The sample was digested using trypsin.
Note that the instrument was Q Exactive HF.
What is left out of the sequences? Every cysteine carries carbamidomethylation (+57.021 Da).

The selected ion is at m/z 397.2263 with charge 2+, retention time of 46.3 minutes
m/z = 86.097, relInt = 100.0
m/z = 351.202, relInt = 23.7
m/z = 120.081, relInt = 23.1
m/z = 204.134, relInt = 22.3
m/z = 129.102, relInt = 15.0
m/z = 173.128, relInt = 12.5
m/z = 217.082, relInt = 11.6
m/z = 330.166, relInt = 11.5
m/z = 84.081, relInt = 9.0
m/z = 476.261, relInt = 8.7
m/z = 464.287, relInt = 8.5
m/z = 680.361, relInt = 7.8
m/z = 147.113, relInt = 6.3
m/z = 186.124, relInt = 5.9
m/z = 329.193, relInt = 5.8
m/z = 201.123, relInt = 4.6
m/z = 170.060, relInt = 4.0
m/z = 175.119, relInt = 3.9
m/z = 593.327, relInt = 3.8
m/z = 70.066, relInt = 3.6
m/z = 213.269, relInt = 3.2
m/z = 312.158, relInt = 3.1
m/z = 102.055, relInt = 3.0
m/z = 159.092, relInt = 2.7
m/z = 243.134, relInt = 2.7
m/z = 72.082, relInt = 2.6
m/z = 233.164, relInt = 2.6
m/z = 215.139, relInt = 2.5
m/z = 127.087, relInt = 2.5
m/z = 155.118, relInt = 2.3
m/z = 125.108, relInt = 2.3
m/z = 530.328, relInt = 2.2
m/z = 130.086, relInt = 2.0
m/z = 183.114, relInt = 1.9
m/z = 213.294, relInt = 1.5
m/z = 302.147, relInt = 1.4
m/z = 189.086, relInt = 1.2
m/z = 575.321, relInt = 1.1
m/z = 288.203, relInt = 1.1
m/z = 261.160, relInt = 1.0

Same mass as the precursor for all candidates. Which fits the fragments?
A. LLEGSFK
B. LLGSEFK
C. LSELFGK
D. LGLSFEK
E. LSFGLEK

(C)
Number of matched b and y ions: 2 for A, 2 for B, 8 for C, 2 for D and 4 for E.

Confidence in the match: secure
Annotation: 86.097 = imm. L/I; 351.202 = y3; 120.081 = imm. F; 204.134 = y2; 129.102 = y1-H2O; 173.128 = a2; 217.082 = internal SE; 330.166 = b3; 84.081 = imm. K-NH3; 464.287 = y4; 680.361 = y6; 147.113 = y1; 186.124 = y2-H2O; 201.123 = b2; 593.327 = y5; 312.158 = b3-H2O; 102.055 = imm. E; 243.134 = internal EL; 233.164 = internal LF-CO; 215.139 = internal EL-CO; 130.086 = y1-NH3; 183.114 = b2-H2O; 189.086 = internal SE-CO; 575.321 = y5-H2O; 261.160 = internal LF